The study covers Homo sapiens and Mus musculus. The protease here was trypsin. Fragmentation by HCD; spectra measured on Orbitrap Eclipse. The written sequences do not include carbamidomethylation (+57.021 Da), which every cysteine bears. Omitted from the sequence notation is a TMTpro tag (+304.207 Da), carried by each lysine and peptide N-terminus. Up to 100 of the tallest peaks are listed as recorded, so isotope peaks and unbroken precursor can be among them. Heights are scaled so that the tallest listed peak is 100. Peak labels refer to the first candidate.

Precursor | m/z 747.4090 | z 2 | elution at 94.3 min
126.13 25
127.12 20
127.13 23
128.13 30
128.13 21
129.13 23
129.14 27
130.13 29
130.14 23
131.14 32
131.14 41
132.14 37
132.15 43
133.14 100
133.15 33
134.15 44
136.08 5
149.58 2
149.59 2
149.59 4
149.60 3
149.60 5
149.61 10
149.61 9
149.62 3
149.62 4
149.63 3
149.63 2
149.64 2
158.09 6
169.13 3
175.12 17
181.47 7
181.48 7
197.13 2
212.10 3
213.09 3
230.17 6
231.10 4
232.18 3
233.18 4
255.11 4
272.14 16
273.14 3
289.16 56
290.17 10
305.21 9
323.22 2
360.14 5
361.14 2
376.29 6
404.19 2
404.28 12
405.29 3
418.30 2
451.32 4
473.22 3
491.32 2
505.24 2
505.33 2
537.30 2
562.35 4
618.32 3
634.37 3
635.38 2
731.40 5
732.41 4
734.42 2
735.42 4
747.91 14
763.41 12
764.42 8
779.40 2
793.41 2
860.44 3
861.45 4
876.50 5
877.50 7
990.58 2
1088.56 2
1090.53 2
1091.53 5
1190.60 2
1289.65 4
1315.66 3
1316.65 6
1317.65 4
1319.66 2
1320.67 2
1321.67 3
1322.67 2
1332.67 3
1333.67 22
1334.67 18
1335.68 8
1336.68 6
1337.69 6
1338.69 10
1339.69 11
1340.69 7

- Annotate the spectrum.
  * 126.13 = reporter ion
* 127.12 = reporter ion
* 127.13 = reporter ion
* 128.13 = reporter ion
* 128.13 = reporter ion
* 129.13 = reporter ion
* 129.14 = reporter ion
* 130.13 = reporter ion
* 130.14 = reporter ion
* 131.14 = reporter ion
* 131.14 = reporter ion
* 132.14 = reporter ion
* 132.15 = reporter ion
* 133.14 = reporter ion
* 133.15 = reporter ion
* 134.15 = reporter ion
* 158.09 = y1-NH3
* 175.12 = y1
* 272.14 = y2-NH3
* 273.14 = y2-NH3 M+1
* 289.16 = y2
* 290.17 = y2 M+1
* 305.21 = intact tag
* 360.14 = internal TEE
* 361.14 = internal TEE M+1
* 376.29 = a1
* 404.19 = y3
* 404.28 = b1
* 405.29 = b1 M+1
* 473.22 = internal TEEL
* 505.24 = y4
* 505.33 = b2
* 618.32 = y5
* 634.37 = b3
* 635.38 = b3 M+1
* 731.40 = y6
* 732.41 = y6 M+1
* 735.42 = a4
* 763.41 = b4
* 764.42 = b4 M+1
* 860.44 = y7
* 876.50 = b5
* 1090.53 = y9

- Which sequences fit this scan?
  1. VTEELLTDNR - 99%

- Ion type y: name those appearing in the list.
  y1, y2, y3, y4, y5, y6, y7 and y9.

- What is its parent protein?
  Signal recognition particle subunit SRP68 (SRP68, Q9UHB9, Homo sapiens), residues 113 to 122; it is shared, with other genes numbering 1.